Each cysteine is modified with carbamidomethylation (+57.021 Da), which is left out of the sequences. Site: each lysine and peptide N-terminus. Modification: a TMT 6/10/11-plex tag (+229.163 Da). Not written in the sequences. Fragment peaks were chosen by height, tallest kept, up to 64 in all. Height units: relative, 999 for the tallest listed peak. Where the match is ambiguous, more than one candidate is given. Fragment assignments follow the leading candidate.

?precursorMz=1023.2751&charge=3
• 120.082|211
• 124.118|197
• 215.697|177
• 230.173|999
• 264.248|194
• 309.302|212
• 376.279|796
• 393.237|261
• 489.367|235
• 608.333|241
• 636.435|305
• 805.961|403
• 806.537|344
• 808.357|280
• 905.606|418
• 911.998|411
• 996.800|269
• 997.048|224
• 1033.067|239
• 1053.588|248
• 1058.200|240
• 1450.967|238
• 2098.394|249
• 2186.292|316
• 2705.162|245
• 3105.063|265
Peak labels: 120.082 immonium F, 230.173 tag ion, 376.279 y1, 393.237 b1, 489.367 y2, 608.333 b3, 636.435 y3, 805.961 b10++, 806.537 y5, 905.606 y6, 911.998 b12++, 997.048 b14++
Putative peptide: YNTFGEALKQPDGIAVVGIFLK
Match confidence: 0.90
Mods: only the fixed ones
Molecular formula: C136[13C]12H234N29[15N]3O37
Calculated mass: 3066.7726 Da
Precursor error: +10.0 ppm
Backbone bonds with an ion: 10 of 21
Observed mass: 3066.803 Da
Order taken from the database: N2-T3, F4-Q10, P11-D12, G13-I14, A15-V16, G18-I19

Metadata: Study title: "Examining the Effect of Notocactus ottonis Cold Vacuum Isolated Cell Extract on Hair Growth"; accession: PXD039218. Conditions of this sample: organism: Mus musculus; material: skin; treatment: vehicle (propylene glycol, ethanol, water); time: 1 week; fraction: 4. The enzyme used for digestion was trypsin. Data were collected with HCD fragmentation on Q Exactive.